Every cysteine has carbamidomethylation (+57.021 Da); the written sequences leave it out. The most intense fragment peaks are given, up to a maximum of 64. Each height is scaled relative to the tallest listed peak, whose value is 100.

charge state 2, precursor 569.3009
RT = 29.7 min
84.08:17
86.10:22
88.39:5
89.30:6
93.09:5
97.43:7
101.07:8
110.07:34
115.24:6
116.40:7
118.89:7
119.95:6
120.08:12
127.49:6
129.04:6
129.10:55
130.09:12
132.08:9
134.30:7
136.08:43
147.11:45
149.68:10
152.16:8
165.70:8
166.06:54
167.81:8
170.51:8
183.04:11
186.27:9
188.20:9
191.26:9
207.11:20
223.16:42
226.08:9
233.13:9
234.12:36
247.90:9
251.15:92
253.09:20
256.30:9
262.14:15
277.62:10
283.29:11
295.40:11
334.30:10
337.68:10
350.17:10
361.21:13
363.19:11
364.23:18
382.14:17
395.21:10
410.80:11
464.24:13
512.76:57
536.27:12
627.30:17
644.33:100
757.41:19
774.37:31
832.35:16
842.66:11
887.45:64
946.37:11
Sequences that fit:
1. IHIFYTTDK [0.99]
Theoretical neutral mass: 1136.5866 Da | Error: +0.6 ppm | Intensity explained: 52% | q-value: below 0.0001 | Observed mass: 1136.587 Da
Marked peaks:
84.08:17 [immonium K-NH3]
86.10:22 [immonium L/I]
88.39:5 [?]
89.30:6 [?]
93.09:5 [?]
97.43:7 [?]
101.07:8 [?]
110.07:34 [immonium H]
115.24:6 [?]
116.40:7 [?]
118.89:7 [?]
119.95:6 [?]
120.08:12 [immonium F]
127.49:6 [?]
129.04:6 [?]
129.10:55 [y1-H2O]
130.09:12 [y1-NH3]
132.08:9 [?]
134.30:7 [?]
136.08:43 [immonium Y]
147.11:45 [y1]
149.68:10 [?]
152.16:8 [?]
165.70:8 [?]
166.06:54 [?]
167.81:8 [?]
170.51:8 [?]
183.04:11 [?]
186.27:9 [?]
188.20:9 [?]
191.26:9 [?]
207.11:20 [?]
223.16:42 [a2]
226.08:9 [?]
233.13:9 [?]
234.12:36 [?]
247.90:9 [?]
251.15:92 [b2]
253.09:20 [?]
256.30:9 [?]
262.14:15 [y2]
277.62:10 [?]
283.29:11 [?]
295.40:11 [?]
334.30:10 [?]
337.68:10 [b5^2]
350.17:10 [?]
361.21:13 [?]
363.19:11 [y3]
364.23:18 [b3]
382.14:17 [?]
395.21:10 [?]
410.80:11 [?]
464.24:13 [y4]
512.76:57 [y8^2]
536.27:12 [?]
627.30:17 [y5]
644.33:100 [?]
757.41:19 [b6-H2O]
774.37:31 [y6]
832.35:16 [?]
842.66:11 [?]
887.45:64 [y7]
946.37:11 [?]

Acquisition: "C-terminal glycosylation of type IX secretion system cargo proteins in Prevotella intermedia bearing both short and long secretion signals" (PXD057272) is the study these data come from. The sample originates from Prevotella intermedia ATCC 25611 = DSM 20706. Proteins were cut into peptides with trypsin. Acquisition instrument: Orbitrap Fusion Lumos.